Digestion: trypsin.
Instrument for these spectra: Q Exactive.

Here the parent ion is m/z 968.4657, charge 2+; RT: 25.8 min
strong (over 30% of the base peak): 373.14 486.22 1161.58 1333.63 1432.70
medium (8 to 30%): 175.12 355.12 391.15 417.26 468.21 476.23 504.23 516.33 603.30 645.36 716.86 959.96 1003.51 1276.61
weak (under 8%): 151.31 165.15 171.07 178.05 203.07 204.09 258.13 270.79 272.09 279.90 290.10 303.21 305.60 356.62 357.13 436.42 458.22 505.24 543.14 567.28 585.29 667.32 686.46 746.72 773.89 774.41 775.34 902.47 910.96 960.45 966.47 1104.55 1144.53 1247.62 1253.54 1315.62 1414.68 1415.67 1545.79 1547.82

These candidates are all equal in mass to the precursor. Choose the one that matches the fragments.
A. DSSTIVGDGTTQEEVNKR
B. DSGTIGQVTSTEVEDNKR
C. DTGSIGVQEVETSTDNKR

Choose A, DSSTIVGDGTTQEEVNKR. Matching the b and y ions to the spectrum gives 23 for A, 5 for B and 4 for C.

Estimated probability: 99%
Matched peaks: 175.12 [y1+]; 303.21 [y2+]; 417.26 [y3+]; 516.33 [y4+]; 645.36 [y5+]; 774.41 [y6+]; 902.47 [y7+]; 1003.51 [y8+]; 1104.55 [y9+]; 1161.58 [y10+]; 1276.61 [y11+]; 1333.63 [y12+]; 667.32 [y12++]; 1432.70 [y13+]; 716.86 [y13++]; 1545.79 [y14+]; 910.96 [y17++]; 203.07 [b2+]; 290.10 [b3+]; 391.15 [b4+]; 504.23 [b5+]; 603.30 [b6+]; 775.34 [b8+]; 1315.62 [y12-H2O+]; 1414.68 [y13-H2O+]; 1415.67 [y13-NH3+]; 272.09 [b3-H2O+]; 373.14 [b4-H2O+]; 486.22 [b5-H2O+]; 585.29 [b6-H2O+]; 1144.53 [b12-H2O+]; 476.23 [a5+]; 959.96 [precursor-NH3++]